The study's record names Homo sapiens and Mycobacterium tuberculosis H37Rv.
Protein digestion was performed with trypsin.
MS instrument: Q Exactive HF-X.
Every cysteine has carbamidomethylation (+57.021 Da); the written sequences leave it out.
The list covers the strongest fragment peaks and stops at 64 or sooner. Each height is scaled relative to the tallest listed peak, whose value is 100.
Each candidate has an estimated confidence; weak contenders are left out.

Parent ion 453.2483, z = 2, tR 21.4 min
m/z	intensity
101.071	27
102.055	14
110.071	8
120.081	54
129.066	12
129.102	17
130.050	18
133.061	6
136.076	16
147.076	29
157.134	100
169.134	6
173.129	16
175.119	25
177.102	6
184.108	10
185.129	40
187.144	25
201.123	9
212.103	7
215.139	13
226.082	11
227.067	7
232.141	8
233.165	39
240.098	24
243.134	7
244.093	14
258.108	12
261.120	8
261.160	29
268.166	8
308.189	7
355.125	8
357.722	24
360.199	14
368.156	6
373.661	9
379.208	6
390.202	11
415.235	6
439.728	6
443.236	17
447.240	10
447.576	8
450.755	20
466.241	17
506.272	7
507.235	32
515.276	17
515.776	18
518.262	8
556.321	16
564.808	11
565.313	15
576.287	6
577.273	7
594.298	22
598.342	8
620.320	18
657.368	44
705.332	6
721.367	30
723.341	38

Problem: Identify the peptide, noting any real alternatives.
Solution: ALTLM(ox)ANR
Conf.: confident, 99%

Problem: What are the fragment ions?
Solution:
175.119,y1
360.199,y3
507.235,y4
620.320,y5
721.367,y6
185.129,b2
443.236,y4-CH4SO
556.321,y5-CH4SO
657.368,y6-CH4SO
268.166,b3-H2O
157.134,a2
Another precursor seems to contribute: ALEQSFGR (2+), giving y2 232.141, y3 379.208, y4 466.241, y5 594.298, y6 723.341